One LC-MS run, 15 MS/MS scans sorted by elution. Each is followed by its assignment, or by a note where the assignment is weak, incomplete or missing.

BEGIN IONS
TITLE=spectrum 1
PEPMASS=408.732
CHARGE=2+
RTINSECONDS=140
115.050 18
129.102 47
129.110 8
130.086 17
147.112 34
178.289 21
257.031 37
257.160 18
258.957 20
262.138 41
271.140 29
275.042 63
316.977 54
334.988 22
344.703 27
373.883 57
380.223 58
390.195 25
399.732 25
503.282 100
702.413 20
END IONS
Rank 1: unassigned

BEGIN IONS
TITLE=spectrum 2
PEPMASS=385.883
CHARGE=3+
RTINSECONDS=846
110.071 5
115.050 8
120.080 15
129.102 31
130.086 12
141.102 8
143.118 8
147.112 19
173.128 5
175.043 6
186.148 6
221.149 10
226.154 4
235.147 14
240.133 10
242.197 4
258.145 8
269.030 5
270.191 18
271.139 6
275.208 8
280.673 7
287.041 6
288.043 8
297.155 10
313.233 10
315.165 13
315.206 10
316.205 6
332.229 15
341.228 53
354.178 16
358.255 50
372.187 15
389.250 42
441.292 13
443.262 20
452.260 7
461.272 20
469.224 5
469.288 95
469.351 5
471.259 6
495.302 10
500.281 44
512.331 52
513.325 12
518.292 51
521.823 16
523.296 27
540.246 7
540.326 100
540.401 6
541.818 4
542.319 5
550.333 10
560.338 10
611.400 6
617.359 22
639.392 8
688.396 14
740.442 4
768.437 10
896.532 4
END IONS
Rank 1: not identified

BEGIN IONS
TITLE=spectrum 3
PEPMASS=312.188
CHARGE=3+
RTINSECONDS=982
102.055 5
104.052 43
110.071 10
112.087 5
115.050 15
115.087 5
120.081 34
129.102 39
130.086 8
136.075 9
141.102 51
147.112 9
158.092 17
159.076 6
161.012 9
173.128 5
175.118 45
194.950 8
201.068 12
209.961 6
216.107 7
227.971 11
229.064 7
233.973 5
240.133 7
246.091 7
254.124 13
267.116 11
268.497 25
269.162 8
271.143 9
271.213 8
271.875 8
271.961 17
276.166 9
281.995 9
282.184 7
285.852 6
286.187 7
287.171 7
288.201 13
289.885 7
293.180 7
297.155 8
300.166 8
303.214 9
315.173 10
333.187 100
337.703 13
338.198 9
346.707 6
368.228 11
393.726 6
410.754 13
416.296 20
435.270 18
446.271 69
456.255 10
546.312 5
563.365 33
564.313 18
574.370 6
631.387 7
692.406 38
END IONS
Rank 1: NKELRFK
How sure: 0.65
Fragment assignments:
102.055,Imm-E
112.087,Imm-R-NH3
120.081,Imm-F
129.102,y1-H2O
130.086,y1-NH3
147.112,y1
282.184,y4++
337.703,y5-H2O++
346.707,y5++
410.754,y6++
563.365,y4
692.406,y5

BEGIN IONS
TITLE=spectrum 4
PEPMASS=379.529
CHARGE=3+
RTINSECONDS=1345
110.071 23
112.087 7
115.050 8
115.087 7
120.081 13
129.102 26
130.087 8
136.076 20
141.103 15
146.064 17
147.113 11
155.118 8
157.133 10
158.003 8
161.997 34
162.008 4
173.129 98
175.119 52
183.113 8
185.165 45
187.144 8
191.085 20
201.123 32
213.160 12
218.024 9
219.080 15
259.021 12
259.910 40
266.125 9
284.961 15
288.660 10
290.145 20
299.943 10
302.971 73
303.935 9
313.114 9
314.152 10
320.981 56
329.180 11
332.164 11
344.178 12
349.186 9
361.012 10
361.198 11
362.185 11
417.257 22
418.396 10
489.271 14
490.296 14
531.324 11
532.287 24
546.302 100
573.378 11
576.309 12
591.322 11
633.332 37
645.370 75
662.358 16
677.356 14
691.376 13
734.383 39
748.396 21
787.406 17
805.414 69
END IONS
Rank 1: MSIATTK(gg)DR
How sure: 0.98
Modified residues: a diglycine remnant of ubiquitin on K7
Elemental formula: C45H81N15O17S
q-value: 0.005
Species: Mus musculus
Fragment assignments:
112.087,Imm-R-NH3
175.119,y1
191.085,a2
219.080,b2
290.145,y2
314.152,b3-H2O
332.164,b3
532.287,y3
633.332,y4
734.383,y5
787.406,y6-H2O
805.414,y6

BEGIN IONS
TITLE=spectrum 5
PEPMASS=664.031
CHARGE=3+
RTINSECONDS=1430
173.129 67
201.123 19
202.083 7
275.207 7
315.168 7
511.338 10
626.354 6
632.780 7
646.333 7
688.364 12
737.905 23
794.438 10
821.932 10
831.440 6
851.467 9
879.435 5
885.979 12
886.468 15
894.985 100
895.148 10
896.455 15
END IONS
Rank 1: none found

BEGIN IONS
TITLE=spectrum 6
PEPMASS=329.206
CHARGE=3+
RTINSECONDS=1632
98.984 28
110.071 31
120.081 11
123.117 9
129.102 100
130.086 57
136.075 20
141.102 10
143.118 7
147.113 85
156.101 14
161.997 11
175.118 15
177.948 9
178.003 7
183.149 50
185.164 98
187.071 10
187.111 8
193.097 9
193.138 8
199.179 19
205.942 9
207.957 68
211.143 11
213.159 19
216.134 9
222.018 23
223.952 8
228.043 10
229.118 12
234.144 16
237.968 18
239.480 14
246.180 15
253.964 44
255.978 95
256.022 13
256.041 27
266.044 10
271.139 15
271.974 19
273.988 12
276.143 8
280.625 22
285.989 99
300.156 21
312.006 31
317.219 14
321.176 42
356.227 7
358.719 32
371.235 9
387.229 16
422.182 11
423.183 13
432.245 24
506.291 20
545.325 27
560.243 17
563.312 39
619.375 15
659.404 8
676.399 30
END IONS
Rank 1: VLPLK(gg)SSK
How sure: 0.98
Modified residues: a diglycine remnant of ubiquitin on K5
Elemental formula: C44H80N12O13
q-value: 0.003
Species: Mus musculus
Fragment assignments:
129.102,y1-H2O
130.086,y1-NH3
147.113,y1
185.164,a2
213.159,b2
216.134,y2-H2O
234.144,y2
321.176,y3
387.229,y6++
563.312,y4
676.399,y5

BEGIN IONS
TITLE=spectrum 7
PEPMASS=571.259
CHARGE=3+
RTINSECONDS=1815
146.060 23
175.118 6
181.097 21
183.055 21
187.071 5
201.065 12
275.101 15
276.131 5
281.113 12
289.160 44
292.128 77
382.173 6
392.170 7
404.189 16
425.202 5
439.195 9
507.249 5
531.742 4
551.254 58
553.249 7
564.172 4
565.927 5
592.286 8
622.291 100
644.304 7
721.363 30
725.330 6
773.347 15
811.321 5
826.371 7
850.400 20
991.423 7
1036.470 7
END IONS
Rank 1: unknown

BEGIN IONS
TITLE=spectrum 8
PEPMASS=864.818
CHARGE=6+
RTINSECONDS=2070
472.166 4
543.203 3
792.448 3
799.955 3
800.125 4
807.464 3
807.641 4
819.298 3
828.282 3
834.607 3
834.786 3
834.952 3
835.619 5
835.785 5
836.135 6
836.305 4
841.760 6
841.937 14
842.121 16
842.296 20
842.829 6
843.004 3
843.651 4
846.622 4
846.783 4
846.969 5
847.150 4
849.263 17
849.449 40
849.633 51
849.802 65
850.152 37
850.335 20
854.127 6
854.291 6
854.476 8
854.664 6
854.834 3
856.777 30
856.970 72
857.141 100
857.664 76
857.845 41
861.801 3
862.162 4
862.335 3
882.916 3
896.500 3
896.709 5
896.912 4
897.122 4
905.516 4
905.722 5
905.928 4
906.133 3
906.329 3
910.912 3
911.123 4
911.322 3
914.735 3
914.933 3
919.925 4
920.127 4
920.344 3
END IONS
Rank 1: not identified

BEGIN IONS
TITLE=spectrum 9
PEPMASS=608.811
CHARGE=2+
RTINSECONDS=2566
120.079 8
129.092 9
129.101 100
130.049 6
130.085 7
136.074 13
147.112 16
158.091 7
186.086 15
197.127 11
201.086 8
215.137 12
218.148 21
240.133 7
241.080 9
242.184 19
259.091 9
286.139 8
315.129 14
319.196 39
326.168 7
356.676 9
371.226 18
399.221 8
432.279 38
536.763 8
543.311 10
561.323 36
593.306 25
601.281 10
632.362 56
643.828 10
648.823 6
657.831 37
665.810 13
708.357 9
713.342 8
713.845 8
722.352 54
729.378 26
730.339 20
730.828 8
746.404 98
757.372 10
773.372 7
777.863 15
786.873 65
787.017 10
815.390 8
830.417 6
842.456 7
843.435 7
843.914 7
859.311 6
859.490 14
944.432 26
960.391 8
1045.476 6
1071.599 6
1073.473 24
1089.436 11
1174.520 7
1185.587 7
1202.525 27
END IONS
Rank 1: no reliable match
Several fragments fit a peptide of similar m/z: IKELTERAEDEEEINAELTAK [z=4] - y1 147.112, y2 218.148, b2 242.184, y3 319.196, b3 371.226, y4 432.279, y5 561.323, y6 632.362, y7 746.404, y8 859.490

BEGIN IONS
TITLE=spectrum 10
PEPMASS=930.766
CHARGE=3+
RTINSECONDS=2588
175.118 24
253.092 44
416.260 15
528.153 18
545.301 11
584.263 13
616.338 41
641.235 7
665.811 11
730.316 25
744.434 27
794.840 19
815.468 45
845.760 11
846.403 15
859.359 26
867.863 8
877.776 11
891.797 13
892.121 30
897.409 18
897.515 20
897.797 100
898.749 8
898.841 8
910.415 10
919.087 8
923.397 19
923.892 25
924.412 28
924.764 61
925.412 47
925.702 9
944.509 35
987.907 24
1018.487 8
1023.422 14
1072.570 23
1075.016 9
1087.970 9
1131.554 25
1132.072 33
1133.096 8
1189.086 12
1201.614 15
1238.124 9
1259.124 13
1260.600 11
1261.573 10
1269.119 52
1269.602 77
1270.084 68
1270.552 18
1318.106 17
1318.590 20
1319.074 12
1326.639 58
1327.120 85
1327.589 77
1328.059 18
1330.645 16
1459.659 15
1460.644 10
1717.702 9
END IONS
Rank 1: no reliable match
Several fragments fit a peptide of similar m/z: HDC(cam)DLLREQYEEEQEAKAELQR [z=3] - y1 175.118, b2 253.092, y3 416.260, b4 528.153, y4 545.301, y5 616.338, b5 641.235, y6 744.434, y7 815.468, b7 910.415, y9 1072.570, y10 1201.614, b13 1717.702

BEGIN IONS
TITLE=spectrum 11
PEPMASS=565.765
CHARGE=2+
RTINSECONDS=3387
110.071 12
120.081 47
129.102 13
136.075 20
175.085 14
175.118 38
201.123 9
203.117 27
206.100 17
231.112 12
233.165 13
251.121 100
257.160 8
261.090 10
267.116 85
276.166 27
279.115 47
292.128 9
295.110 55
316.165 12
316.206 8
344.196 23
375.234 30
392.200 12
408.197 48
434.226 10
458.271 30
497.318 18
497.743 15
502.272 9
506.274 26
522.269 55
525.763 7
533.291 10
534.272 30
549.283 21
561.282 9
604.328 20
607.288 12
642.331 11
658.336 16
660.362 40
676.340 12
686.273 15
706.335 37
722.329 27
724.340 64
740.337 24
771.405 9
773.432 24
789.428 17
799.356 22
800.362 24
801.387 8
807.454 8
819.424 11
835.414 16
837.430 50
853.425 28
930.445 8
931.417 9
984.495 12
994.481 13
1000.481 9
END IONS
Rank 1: unassigned

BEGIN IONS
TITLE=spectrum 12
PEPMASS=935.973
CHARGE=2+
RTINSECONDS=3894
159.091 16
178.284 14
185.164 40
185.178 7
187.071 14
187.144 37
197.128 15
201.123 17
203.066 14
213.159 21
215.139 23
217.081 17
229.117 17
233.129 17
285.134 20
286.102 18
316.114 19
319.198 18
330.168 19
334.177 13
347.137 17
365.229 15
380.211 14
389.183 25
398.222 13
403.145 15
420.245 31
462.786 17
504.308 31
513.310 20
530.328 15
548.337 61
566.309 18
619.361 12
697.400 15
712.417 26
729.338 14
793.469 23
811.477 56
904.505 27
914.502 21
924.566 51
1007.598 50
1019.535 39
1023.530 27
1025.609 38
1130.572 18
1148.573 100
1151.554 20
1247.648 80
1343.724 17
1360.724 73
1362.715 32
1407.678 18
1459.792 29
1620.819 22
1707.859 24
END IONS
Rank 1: no peptide assigned

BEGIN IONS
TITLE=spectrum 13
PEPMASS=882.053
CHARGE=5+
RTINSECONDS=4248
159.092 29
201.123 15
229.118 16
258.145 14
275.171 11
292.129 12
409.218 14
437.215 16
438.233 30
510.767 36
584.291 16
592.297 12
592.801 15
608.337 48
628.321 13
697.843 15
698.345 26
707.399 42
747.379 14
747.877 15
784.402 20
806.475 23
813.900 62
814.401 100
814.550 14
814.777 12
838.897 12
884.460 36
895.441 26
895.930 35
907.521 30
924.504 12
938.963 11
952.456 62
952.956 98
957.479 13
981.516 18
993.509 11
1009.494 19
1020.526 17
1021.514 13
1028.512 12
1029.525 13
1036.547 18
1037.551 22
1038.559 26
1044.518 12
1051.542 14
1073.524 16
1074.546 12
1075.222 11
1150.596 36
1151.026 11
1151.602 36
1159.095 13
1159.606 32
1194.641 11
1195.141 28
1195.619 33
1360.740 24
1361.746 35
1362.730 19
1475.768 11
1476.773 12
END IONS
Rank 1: no confident match
Several fragments fit a peptide of similar m/z: VEAHFSLVHYAGTVDYNIAGWLDKNKDPLNETVVGLYQK [z=5] - b2 229.118, y2 275.171, b4 437.215, y3 438.233, y5 608.337, b7 784.402, y7 806.475, y8 907.521, b9 1020.526, y12 1360.740, y13 1475.768

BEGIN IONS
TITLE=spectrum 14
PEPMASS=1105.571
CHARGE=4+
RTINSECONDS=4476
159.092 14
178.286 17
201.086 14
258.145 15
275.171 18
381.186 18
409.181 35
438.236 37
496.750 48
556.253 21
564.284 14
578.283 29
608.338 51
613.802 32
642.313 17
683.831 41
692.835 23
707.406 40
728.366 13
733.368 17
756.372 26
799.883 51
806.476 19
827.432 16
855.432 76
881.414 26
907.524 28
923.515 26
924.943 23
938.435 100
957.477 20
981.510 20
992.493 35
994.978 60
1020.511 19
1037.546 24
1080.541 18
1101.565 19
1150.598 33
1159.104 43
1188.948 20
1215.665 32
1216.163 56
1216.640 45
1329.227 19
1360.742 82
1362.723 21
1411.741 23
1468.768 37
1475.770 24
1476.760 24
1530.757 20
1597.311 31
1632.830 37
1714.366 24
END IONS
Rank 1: no peptide assigned

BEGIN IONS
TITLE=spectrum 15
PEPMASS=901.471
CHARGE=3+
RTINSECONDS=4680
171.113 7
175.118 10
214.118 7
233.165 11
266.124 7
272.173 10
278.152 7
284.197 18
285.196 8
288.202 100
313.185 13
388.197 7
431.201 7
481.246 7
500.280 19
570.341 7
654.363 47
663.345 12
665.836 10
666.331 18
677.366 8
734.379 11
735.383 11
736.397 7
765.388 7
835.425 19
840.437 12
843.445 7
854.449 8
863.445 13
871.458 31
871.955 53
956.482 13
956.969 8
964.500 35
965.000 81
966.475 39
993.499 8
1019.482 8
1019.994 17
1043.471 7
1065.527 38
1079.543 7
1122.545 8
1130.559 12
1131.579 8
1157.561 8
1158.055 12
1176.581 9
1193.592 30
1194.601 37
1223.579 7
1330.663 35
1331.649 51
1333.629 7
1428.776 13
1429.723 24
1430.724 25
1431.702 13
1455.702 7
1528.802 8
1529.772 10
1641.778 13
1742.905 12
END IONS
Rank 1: no peptide assigned

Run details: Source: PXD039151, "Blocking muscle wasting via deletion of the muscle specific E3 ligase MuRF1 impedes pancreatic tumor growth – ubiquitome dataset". organism=Mus musculus. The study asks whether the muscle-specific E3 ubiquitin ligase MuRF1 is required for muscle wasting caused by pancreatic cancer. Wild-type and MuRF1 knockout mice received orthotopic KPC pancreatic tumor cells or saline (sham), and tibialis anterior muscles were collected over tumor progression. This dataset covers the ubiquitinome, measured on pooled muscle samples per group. Sample details: material: tibialis anterior muscle (pooled); extract: diGly (K-ε-GG) ubiquitin remnant peptide enrichment. Peptides were produced with trypsin as the protease. Data were collected with HCD fragmentation on Orbitrap Fusion Lumos.